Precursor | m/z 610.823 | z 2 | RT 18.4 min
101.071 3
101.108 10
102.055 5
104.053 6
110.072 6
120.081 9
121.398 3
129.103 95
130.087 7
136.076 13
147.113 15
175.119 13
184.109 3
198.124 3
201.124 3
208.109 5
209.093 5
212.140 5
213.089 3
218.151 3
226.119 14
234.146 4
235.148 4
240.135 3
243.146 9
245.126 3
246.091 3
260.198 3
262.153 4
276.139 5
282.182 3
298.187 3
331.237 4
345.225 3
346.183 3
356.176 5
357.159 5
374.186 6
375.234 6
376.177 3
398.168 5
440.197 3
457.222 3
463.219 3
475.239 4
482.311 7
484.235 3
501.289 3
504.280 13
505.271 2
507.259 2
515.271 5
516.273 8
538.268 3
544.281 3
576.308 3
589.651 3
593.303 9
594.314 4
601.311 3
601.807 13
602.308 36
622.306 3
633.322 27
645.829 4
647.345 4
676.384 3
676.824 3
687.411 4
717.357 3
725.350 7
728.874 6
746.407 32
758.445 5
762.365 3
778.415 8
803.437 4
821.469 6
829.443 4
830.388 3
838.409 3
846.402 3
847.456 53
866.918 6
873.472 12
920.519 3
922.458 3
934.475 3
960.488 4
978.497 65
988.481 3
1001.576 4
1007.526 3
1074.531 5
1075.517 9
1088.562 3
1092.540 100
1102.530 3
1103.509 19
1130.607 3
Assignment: KNMTLEELSR (confidence 50%); alternatively KNMTIEELSR (confidence 50%)
Mass alone cannot separate the I and L versions.
Fragment assignments (best match): a1 (101.108); immonium E (102.055); immonium M (104.053); y1 (175.119); int(LS) (201.124); b2-NH3 (226.119); b2 (243.146); y2-NH3 (245.126); int(NM) (246.091); y2 (262.153); int(MTL) (346.183); b3-H2O (356.176); b3-NH3 (357.159); b3 (374.186); y3 (375.234); b4-H2O (457.222); b4 (475.239); y4 (504.280); precursor-NH3^2 (602.308); y5 (633.322); b6 (717.357); y6 (746.407); y7-H2O (829.443); b7 (846.402); y7 (847.456); y8-H2O (960.488); y8 (978.497); y9-H2O (1074.531); y9-NH3 (1075.517); y9 (1092.540)
Likely interfering peptide: M[+15.9949]KVYYEKDANLEALK (3+, m/z 610.99): y1 (147.113); y2 (260.198); b2 (276.139); y3 (331.237); b4 (538.268); y6 (687.411); y7 (758.445); y8 (873.472); y10 (1130.607)

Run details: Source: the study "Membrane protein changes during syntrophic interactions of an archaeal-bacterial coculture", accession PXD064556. Organisms in this study: Nitratidesulfovibrio vulgaris str. Hildenborough and Methanococcus maripaludis S2. Sample details: material: whole cells; medium: CCMA medium, anaerobic, 37 °C; time: stationary phase. Digest: trypsin. MS/MS on Orbitrap Exploris 480, fragmentation by HCD.